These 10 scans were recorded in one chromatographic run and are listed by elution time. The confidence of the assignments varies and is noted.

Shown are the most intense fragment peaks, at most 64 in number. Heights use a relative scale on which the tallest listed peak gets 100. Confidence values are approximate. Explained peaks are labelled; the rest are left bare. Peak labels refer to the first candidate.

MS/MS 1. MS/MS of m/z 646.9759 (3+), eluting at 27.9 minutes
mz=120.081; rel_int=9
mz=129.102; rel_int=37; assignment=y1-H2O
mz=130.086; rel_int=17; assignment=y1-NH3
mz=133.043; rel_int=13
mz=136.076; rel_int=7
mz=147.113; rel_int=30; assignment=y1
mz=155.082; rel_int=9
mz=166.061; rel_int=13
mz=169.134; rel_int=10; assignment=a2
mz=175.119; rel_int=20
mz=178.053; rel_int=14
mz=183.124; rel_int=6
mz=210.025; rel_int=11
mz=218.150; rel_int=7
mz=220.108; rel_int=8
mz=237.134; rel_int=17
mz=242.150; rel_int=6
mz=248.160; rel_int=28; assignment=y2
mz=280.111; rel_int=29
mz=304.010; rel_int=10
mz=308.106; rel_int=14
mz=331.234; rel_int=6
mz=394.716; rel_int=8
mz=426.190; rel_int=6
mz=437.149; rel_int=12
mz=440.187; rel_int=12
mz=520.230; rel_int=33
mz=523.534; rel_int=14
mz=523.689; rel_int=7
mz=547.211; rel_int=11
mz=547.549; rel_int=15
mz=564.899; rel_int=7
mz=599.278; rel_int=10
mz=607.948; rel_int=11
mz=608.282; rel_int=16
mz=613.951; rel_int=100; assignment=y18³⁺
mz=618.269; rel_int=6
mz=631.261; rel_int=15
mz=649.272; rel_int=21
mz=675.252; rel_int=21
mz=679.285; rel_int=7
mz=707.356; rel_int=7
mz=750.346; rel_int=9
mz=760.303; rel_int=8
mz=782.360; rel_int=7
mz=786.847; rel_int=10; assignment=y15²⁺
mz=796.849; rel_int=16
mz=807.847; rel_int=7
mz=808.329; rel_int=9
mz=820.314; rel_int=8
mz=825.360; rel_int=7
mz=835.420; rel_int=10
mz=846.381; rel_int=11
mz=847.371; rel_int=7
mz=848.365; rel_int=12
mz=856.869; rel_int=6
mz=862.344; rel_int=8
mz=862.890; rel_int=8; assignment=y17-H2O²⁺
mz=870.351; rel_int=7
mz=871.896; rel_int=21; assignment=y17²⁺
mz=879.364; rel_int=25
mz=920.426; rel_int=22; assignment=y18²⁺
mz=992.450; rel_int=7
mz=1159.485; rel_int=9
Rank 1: VPGISQAVQQDSATAAETK and a calcium ion in place of two protons (+37.947 Da), position not fixed by the fragments, probability 40%

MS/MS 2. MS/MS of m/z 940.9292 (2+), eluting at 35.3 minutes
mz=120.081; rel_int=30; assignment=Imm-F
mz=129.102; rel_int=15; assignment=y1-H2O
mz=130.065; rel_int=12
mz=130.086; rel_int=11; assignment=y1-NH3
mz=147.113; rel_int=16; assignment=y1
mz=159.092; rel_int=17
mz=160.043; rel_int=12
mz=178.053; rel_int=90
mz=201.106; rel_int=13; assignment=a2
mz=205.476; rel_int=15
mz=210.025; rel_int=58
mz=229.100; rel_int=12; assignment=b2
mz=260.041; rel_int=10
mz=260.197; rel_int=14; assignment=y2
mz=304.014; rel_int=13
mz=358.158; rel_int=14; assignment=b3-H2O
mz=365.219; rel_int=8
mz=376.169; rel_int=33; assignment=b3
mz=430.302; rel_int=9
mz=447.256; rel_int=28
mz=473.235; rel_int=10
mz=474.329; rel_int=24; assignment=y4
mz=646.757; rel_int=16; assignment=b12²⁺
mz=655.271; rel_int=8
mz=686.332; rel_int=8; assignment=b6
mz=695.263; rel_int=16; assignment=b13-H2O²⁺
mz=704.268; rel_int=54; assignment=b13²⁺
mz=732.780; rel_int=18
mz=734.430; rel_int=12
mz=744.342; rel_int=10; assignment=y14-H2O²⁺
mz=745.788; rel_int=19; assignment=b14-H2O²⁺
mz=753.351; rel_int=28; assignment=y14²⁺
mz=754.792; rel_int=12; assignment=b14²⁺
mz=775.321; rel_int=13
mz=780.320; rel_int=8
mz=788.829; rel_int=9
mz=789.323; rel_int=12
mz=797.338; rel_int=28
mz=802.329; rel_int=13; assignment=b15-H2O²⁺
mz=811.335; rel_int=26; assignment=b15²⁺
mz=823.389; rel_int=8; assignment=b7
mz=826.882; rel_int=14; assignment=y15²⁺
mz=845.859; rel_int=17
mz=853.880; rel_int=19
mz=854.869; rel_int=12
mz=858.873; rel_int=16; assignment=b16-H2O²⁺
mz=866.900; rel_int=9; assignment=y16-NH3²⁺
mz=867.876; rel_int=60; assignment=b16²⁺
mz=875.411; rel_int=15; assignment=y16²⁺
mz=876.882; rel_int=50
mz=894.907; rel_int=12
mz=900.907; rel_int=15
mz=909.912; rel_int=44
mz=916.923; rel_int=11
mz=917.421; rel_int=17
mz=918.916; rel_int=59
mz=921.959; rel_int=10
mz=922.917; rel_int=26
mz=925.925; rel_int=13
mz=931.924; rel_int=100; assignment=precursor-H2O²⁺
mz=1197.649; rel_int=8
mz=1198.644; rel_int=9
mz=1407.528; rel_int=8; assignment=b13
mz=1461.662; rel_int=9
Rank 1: MPFPVNHGASSEDTLLK with a calcium ion in place of two protons (+37.947 Da) (unlocalised), probability 90%
Protein's organism: Homo sapiens

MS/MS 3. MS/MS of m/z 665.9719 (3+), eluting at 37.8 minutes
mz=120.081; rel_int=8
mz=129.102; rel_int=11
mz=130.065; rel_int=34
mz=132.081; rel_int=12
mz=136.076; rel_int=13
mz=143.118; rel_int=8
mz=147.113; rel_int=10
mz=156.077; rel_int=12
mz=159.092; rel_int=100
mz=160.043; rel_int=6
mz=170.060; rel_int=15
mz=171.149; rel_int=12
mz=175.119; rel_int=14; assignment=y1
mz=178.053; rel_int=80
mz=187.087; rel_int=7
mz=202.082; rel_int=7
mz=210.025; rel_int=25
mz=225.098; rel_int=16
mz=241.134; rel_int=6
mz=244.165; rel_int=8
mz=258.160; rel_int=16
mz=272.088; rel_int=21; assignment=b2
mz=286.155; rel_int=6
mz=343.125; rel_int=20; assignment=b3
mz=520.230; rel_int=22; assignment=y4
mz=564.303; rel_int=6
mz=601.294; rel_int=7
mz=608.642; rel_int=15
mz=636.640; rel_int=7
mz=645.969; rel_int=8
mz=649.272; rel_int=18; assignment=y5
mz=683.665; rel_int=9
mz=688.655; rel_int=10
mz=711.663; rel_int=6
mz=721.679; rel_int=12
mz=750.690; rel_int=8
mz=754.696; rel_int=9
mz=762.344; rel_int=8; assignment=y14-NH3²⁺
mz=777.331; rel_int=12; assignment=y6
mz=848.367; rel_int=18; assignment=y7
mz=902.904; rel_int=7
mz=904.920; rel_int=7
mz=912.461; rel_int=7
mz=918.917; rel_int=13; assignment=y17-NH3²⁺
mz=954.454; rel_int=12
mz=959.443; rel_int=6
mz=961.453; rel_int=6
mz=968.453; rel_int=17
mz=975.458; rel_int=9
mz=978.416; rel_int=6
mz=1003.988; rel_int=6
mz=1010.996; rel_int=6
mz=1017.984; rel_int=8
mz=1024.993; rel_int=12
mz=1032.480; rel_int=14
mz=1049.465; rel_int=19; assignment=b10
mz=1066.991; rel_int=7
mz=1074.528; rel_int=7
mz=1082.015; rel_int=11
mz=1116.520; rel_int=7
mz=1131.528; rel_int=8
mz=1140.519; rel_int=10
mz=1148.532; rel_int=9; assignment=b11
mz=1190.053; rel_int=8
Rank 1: (fo)-NEAIQAAHDAVAQEGQC(cam)R, probability 85%
Monoisotopic mass: 1994.8865 Da; Error: +3.7 ppm; Protein's organism: Homo sapiens

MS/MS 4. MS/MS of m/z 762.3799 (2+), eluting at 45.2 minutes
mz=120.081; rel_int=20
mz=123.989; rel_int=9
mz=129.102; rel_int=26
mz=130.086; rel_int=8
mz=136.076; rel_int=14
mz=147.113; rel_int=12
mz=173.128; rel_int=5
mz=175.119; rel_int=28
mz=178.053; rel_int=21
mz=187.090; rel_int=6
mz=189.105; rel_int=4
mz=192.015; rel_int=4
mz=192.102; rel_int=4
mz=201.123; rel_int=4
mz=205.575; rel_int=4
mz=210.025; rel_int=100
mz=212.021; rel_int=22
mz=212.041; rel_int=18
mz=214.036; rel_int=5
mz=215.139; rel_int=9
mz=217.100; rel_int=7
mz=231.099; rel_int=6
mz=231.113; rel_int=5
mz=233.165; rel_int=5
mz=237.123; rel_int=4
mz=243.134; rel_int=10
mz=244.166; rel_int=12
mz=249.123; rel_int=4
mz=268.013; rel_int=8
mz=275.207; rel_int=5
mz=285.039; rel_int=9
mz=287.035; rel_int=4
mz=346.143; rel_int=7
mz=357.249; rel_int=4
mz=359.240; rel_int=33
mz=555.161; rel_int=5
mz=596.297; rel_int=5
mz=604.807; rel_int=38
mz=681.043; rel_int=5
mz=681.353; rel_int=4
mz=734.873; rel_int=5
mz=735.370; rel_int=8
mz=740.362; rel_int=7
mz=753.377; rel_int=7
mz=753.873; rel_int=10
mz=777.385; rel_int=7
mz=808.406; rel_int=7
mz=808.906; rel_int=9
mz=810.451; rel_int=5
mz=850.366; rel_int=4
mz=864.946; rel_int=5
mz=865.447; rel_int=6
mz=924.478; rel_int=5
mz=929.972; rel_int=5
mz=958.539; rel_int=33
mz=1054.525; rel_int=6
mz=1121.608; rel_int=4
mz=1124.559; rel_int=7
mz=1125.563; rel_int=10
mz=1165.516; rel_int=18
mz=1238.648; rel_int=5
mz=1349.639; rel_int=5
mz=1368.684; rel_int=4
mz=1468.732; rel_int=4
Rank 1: no reliable match

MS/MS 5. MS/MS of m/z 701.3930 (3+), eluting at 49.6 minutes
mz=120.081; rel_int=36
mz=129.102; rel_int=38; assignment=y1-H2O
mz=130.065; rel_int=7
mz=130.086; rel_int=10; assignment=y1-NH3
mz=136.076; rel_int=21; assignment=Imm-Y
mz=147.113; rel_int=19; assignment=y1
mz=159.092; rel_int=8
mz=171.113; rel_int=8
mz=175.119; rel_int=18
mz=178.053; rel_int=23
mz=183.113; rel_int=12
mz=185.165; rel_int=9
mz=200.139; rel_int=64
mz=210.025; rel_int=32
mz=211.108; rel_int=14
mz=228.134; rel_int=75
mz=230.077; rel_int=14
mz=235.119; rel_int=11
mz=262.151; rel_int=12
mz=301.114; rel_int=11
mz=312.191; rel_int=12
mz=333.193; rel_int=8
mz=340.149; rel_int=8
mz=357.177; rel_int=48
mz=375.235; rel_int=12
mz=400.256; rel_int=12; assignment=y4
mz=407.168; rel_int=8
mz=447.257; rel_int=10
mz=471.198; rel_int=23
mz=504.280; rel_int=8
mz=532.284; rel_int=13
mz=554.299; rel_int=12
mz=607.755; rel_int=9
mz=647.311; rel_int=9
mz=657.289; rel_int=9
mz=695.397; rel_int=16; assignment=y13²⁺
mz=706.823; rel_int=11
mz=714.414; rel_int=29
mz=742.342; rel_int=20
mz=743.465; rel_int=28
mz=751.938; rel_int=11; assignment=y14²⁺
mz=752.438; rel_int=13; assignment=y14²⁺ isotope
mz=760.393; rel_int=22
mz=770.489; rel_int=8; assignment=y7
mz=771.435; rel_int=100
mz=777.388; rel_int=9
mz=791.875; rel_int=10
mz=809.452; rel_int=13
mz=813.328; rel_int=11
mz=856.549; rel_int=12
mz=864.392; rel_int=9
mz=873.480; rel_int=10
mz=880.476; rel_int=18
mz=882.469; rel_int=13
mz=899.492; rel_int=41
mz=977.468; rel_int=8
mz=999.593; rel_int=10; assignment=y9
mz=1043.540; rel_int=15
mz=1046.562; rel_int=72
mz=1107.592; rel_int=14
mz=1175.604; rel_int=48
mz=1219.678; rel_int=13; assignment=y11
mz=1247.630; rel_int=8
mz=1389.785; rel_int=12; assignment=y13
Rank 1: VN(deam)NASLIGLGYTQTLRPGVK, probability 70%; else VNN(deam)ASLIGLGYTQTLRPGVK, probability 15%
Too few site-determining ions to place the modification firmly.
Protein's organism: Homo sapiens

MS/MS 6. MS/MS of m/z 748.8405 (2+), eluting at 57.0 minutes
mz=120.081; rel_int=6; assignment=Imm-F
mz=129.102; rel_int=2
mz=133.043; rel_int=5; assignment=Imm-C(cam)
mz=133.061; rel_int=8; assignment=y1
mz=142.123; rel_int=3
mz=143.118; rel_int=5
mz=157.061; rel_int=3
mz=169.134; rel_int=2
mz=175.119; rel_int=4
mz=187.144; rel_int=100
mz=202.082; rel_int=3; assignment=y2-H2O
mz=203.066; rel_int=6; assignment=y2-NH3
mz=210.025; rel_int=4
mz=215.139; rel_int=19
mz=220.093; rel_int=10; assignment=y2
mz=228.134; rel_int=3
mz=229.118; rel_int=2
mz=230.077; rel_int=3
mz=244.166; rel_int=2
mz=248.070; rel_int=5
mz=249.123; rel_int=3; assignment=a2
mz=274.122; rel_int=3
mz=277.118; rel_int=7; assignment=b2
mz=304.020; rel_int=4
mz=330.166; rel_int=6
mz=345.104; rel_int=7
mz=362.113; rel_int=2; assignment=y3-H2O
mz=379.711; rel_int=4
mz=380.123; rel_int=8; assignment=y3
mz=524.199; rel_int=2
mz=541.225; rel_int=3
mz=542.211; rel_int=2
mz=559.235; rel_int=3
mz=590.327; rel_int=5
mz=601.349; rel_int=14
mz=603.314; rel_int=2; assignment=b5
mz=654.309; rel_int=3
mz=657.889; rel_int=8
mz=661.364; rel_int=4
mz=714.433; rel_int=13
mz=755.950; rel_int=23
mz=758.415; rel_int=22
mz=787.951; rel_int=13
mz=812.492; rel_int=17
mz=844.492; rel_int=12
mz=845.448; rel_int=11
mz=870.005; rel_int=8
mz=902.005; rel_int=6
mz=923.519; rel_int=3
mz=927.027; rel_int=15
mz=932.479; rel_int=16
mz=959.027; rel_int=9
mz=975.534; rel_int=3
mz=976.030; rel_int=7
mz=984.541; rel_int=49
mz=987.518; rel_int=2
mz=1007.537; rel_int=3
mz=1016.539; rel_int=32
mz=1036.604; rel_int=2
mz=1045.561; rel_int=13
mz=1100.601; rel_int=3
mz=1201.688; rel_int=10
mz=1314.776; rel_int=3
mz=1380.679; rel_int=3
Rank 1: FELNVNESALC(cam)SN, probability 85%
Monoisotopic mass: 1495.6613 Da; Error: +3.4 ppm; Protein's organism: Homo sapiens; Peptide ends: one end was not made by the enzyme

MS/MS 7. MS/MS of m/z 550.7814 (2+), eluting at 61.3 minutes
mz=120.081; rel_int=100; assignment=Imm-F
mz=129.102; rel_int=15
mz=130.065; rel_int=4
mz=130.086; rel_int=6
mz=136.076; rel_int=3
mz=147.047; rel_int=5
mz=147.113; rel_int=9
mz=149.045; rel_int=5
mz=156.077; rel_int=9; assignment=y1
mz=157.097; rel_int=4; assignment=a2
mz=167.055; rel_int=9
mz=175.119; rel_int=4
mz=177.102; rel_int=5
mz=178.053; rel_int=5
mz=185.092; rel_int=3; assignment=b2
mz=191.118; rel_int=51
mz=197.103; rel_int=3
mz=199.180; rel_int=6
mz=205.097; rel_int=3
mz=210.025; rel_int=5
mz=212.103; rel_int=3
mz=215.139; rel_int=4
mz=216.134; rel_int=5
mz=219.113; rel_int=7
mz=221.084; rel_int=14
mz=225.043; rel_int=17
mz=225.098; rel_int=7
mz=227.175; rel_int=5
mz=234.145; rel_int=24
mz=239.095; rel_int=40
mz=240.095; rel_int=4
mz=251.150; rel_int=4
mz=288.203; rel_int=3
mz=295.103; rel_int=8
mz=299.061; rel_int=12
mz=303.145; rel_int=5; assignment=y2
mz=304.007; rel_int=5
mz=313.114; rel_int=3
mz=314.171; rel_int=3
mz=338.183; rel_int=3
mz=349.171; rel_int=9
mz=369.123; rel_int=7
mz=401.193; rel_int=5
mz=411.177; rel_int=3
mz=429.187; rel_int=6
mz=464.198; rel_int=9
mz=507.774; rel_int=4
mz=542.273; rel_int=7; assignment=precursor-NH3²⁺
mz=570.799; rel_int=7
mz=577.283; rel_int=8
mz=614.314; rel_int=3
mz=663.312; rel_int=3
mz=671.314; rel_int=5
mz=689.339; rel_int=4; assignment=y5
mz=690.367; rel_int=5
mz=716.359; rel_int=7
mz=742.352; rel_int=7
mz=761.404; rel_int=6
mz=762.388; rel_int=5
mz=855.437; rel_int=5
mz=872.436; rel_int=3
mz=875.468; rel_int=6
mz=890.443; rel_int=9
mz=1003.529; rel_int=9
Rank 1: SPNISWLFH, probability 25%

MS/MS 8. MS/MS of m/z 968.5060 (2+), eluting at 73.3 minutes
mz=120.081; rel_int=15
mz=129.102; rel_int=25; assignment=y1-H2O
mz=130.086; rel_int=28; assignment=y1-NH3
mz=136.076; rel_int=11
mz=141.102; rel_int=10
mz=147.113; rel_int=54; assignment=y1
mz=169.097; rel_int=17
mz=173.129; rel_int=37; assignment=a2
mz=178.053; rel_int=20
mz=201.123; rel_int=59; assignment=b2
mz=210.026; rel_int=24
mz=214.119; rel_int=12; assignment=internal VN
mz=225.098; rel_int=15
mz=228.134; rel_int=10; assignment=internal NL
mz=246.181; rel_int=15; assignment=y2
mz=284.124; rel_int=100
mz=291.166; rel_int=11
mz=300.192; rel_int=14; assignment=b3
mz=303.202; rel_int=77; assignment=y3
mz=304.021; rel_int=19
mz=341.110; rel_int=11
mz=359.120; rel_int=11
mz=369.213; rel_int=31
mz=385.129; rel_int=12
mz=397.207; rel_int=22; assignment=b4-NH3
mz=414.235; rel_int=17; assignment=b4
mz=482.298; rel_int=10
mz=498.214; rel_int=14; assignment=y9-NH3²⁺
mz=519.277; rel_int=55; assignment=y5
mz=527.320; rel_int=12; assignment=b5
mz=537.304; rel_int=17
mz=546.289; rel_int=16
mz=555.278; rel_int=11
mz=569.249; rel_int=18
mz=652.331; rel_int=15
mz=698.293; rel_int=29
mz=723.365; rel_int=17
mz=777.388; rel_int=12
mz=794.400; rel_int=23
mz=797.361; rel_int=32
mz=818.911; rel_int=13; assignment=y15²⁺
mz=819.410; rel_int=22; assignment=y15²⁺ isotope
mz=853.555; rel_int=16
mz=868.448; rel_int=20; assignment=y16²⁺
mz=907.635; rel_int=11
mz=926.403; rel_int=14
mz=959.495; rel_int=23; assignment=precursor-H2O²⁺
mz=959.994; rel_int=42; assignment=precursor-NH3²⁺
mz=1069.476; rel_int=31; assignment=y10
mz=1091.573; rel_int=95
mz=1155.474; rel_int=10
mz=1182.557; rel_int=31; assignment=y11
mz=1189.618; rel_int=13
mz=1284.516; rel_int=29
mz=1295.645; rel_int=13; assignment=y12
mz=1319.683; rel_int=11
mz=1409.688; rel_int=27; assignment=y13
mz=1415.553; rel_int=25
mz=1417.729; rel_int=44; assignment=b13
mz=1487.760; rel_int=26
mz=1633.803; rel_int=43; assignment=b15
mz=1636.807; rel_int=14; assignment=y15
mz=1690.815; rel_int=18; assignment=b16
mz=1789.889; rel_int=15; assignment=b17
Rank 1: SLVNLNLLGNELDTDGVK with a sodium ion in place of a proton (+21.982 Da); the site is not settled, probability 90%
Protein's organism: Homo sapiens

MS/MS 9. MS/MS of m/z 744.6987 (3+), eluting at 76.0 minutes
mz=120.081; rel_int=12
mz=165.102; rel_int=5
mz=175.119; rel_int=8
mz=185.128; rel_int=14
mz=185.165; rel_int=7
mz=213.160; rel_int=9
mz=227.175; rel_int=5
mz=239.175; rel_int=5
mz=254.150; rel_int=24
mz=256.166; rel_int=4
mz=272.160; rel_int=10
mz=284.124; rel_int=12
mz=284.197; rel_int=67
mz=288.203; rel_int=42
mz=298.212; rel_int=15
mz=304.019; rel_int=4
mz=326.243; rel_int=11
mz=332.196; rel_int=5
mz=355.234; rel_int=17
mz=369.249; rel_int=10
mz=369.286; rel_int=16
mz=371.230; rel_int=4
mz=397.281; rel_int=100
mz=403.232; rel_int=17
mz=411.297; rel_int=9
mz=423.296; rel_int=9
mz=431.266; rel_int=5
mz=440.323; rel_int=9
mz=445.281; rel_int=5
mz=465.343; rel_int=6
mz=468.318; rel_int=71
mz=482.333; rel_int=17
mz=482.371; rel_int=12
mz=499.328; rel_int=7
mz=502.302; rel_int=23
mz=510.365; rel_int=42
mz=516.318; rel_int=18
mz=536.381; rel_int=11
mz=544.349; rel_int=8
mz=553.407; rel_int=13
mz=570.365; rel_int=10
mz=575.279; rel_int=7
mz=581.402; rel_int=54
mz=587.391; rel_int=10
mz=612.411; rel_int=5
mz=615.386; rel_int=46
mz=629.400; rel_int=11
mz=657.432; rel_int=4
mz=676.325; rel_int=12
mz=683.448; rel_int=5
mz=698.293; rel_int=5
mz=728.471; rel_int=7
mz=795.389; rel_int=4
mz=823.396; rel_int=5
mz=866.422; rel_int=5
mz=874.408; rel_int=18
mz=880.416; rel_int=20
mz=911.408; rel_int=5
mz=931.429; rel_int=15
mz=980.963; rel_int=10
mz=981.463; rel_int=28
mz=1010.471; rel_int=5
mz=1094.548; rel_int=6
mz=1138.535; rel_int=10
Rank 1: unknown

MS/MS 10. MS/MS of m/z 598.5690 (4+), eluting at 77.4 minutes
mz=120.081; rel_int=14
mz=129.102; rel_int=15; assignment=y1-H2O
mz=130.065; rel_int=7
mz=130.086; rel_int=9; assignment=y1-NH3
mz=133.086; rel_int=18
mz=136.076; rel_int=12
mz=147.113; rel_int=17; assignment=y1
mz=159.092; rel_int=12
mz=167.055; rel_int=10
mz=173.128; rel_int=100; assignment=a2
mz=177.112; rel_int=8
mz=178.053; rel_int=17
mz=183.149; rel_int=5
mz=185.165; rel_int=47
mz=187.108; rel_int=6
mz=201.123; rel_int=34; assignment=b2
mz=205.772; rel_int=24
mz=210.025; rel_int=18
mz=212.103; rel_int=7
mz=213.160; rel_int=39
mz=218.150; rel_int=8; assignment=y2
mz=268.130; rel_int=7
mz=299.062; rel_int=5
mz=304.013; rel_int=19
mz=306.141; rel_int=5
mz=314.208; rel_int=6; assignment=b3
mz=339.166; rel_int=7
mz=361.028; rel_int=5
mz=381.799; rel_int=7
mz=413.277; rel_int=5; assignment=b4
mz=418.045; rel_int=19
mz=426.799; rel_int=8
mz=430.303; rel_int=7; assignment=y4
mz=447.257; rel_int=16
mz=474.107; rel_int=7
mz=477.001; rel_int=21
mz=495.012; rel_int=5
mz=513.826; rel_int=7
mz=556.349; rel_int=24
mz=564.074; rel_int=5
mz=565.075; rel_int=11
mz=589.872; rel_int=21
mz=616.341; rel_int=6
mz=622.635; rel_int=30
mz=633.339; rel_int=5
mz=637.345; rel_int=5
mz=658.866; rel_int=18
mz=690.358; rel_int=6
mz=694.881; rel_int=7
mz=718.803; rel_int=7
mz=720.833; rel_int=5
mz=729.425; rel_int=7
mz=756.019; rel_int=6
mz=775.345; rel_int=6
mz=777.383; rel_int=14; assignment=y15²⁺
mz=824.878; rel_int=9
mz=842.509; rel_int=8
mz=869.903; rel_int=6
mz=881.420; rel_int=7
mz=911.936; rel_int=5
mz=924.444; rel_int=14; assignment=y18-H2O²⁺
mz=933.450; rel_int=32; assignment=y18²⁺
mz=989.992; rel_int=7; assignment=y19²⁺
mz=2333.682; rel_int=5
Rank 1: SLLVIPNTLAVNAAQDSTDLVAK with a potassium ion in place of a proton (+37.956 Da); the site is not settled, probability 40%

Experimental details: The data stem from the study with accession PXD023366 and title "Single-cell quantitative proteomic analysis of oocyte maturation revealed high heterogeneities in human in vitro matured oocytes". Species: Homo sapiens. Experimental condition: material: oocyte (single cell); time: metaphase II; treatment: in vitro maturation. enzyme=trypsin. Acquisition details: instrument Q Exactive HF, fragmentation HCD.